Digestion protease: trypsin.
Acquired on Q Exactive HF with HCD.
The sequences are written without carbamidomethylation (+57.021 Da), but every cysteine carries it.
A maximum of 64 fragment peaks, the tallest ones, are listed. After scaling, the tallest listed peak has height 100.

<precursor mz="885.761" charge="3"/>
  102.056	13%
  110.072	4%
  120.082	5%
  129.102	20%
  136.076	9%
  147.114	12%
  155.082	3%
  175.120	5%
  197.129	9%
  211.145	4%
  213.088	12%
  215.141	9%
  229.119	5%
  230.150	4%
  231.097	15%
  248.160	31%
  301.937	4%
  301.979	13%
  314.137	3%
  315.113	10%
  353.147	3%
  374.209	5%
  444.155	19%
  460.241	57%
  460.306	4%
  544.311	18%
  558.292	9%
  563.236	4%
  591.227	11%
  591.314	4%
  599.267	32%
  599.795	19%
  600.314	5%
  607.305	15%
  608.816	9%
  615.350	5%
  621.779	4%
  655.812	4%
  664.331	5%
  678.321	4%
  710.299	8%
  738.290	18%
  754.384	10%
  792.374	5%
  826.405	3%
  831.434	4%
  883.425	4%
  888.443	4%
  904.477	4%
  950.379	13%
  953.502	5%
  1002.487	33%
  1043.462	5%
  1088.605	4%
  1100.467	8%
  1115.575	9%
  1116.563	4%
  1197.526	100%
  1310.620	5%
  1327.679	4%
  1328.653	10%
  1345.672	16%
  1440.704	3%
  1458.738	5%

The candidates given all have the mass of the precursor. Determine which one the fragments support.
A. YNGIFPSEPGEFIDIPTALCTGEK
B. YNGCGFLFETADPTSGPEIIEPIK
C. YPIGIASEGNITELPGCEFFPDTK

C, namely YPIGIASEGNITELPGCEFFPDTK.

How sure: 98%
Explained peaks: 147.114 y1; 248.160 y2; 460.241 y4; 607.305 y5; 754.384 y6; 883.425 y7; 1043.462 y8; 1100.467 y9; 1197.526 y10; 599.267 y10^2+; 1310.620 y11; 655.812 y11^2+; 374.209 b3; 544.311 b5; 615.350 b6; 831.434 b8; 888.443 b9; 1002.487 b10; 1115.575 b11; 1345.672 b13; 1458.738 b14; 129.102 y1-H2O; 230.150 y2-H2O; 1327.679 b13-H2O; 1328.653 b13-NH3; 155.082 internal PG; 197.129 internal IT-H2O; 211.145 internal PI; 213.088 internal PD; 215.141 internal IT; 231.097 internal TE; 314.137 internal PDT; 315.113 internal PGC; 444.155 internal PGCE; 591.227 internal PGCEF; 738.290 internal PGCEFF; 102.056 imm. E; 120.082 imm. F; 136.076 imm. Y